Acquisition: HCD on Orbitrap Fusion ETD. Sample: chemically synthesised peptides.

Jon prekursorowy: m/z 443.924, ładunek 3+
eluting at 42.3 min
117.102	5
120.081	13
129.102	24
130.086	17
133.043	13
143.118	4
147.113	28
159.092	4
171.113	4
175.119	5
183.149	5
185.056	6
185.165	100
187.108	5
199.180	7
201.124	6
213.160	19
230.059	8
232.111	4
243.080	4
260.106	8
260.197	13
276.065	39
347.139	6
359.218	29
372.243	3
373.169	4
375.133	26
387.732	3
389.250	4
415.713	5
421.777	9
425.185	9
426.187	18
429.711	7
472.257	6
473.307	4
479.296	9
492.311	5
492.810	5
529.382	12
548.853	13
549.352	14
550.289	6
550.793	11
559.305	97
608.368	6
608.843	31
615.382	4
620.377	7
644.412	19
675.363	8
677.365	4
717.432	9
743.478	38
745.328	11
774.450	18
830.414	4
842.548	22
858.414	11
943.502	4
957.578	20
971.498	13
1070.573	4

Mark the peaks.
* 129.102 = y1-H2O
* 130.086 = y1-NH3
* 133.043 = Imm-C(cam)
* 147.113 = y1
* 185.165 = a2
* 213.160 = b2
* 232.111 = internal VC[+57.0215]-CO
* 260.106 = internal VC[+57.0215]
* 260.197 = y2
* 276.065 = internal C[+57.0215]D
* 372.243 = y6^2
* 375.133 = internal VC[+57.0215]D
* 421.777 = y7^2
* 479.296 = y8^2
* 529.382 = y4
* 550.793 = y9-NH3^2
* 559.305 = y9^2
* 608.843 = y10^2
* 644.412 = y5
* 743.478 = y6
* 842.548 = y7
* 957.578 = y8
* 1070.573 = b9

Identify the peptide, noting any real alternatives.
LVC[+57.0215]DVVDRILK
Probability: 0.99
Could also be: none found

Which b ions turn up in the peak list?
b2 and b9.

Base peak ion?
The peak at m/z 185.165 belongs to a2, i.e. the first 2 residues (LV), charge 1+, minus CO.